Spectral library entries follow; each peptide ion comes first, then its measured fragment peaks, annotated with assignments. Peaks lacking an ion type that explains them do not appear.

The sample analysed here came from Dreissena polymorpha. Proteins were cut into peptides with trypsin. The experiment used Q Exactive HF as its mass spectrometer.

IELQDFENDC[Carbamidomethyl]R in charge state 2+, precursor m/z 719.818
1) 101.07  4 = immonium Q
2) 102.06  4 = immonium E
3) 120.08  11 = immonium F
4) 158.09  3 = y1-17
5) 175.12  28 = y1
6) 215.14  73 = a2
7) 225.12  10 = b2-18
8) 242.15  17 = int. LQ
9) 243.13  100 = b2
10) 244.09  9 = int. QD
11) 318.12  3 = y2-17
12) 335.15  77 = y2
13) 356.22  10 = b3
14) 357.18  13 = int. LQD
15) 432.16  3 = y3-18
16) 450.17  3 = y3
17) 533.20  7 = y8-18^2
18) 547.19  4 = y4-17
19) 564.22  27 = y4
20) 693.26  24 = y5
21) 840.33  56 = y6
22) 937.35  3 = y7-18
23) 938.33  4 = y7-17
24) 955.36  76 = y7
25) 1066.39  26 = y8-17
26) 1083.42  32 = y8
27) 1196.50  35 = y9
28) 1325.54  3 = y10
Posterior probability: 99%

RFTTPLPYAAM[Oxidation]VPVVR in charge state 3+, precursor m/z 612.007
1) 136.08  3 = immonium Y
2) 175.12  15 = y1
3) 197.13  3 = int. VP
4) 219.08  3 = int. AM[Oxidation]
5) 233.13  28 = int. PY-28
6) 261.12  18 = int. PY
7) 293.16  3 = b5-18^2
8) 302.17  9 = b5^2
9) 332.16  17 = int. PYA
10) 394.23  2 = y7^2
11) 407.23  19 = b7^2
12) 453.28  4 = y4-17
13) 470.31  57 = y4
14) 488.26  15 = b4-18
15) 506.27  35 = b4
16) 524.28  8 = b9^2
17) 559.80  9 = b10^2
18) 569.38  19 = y5
19) 586.30  2 = b5-17
20) 652.42  15 = y6-64
21) 688.41  52 = a6
22) 716.41  100 = b6
23) 723.45  26 = y7-64
24) 787.44  17 = y7
25) 794.49  31 = y8-64
26) 858.48  21 = y8
27) 957.55  15 = y9-64
28) 976.52  8 = b8
29) 1021.54  10 = y9
30) 1047.57  3 = b9
31) 1054.60  21 = y10-64
32) 1118.59  13 = b10
Posterior probability: 99%

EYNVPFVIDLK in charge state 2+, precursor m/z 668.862
1) 102.06  5 = a1
2) 120.08  11 = immonium F
3) 129.10  8 = y1-18
4) 130.09  5 = y1-17
5) 136.08  21 = immonium Y
6) 147.11  11 = y1
7) 186.12  16 = int. NV-28
8) 214.12  5 = int. NV
9) 217.13  11 = int. PF-28
10) 245.13  35 = int. PF
11) 260.20  28 = y2
12) 265.12  49 = a2
13) 275.10  41 = b2-18
14) 278.11  12 = int. YN
15) 293.11  27 = b2
16) 328.19  5 = int. VID
17) 344.20  52 = int. VPF
18) 375.22  20 = y3
19) 389.15  81 = b3-18
20) 407.16  30 = b3
21) 416.25  2 = y7^2
22) 457.28  8 = int. PFVI
23) 475.26  4 = int. FVID
24) 478.23  2 = a4
25) 488.22  4 = b4-18
26) 488.31  22 = y4
27) 506.22  3 = b4
28) 572.31  46 = int. PFVID
29) 587.38  12 = y5
30) 685.40  8 = int. PFVIDL
31) 734.44  9 = y6
32) 831.50  100 = y7
33) 930.56  7 = y8
34) 1044.61  7 = y9
Posterior probability: 99%

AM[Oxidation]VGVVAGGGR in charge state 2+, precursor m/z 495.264
1) 72.08  43 = immonium V
2) 112.09  9 = immonium R-17
3) 155.08  7 = b2-64
4) 175.12  36 = y1
5) 219.08  74 = b2
6) 256.16  8 = int. VGV
7) 272.13  8 = y3-17
8) 346.19  18 = y4
9) 375.17  7 = b4
10) 400.19  6 = y5-17
11) 410.24  9 = b5-64
12) 417.22  32 = y5
13) 516.29  57 = y6
14) 615.36  19 = y7
15) 672.38  86 = y8
16) 771.45  100 = y9
Posterior probability: 99%

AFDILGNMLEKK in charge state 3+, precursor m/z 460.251
1) 104.05  4 = immonium M
2) 120.08  100 = immonium F
3) 129.10  15 = y1-18
4) 130.09  4 = y1-17
5) 147.11  5 = y1
6) 171.11  3 = int. LG
7) 172.07  4 = int. GN
8) 191.12  55 = a2
9) 199.18  4 = int. IL-28
10) 201.12  65 = int. DI-28
11) 219.11  9 = b2
12) 227.18  1 = int. IL
13) 229.12  16 = int. DI
14) 235.11  3 = int. FD-28
15) 240.13  7 = int. EK-18
16) 257.20  3 = y2-18
17) 258.15  1 = int. EK
18) 263.10  9 = int. FD
19) 275.21  11 = y2
20) 285.16  4 = int. LGN
21) 303.11  7 = int. GNM
22) 334.14  7 = b3
23) 386.24  5 = y3-18
24) 404.25  5 = y3
25) 410.22  3 = y7^2
26) 416.19  4 = int. LGNM
27) 466.76  5 = y8^2
28) 467.26  5 = y8^2+i
29) 517.33  6 = y4
30) 648.38  4 = y5
31) 762.41  3 = y6
32) 802.41  4 = y7-17
33) 819.44  29 = y7
34) 915.49  3 = y8-17
35) 932.52  16 = y8
Posterior probability: 99%

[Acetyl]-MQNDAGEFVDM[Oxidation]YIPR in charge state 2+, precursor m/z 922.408
1) 136.08  73 = immonium Y
2) 146.06  9 = a1
3) 174.06  24 = b1
4) 175.12  53 = y1
5) 255.15  7 = y2-17
6) 272.17  100 = y2
7) 302.12  21 = b2
8) 358.14  28 = int. QND
9) 385.26  18 = y3
10) 531.19  21 = b4
11) 602.22  8 = b5
12) 746.38  8 = y6-64
13) 810.39  10 = y6
14) 909.45  9 = y7
15) 992.51  22 = y8-64
16) 1056.51  21 = y8
17) 1185.55  8 = y9
18) 1242.58  19 = y10
19) 1364.64  8 = y12-64
Posterior probability: 99%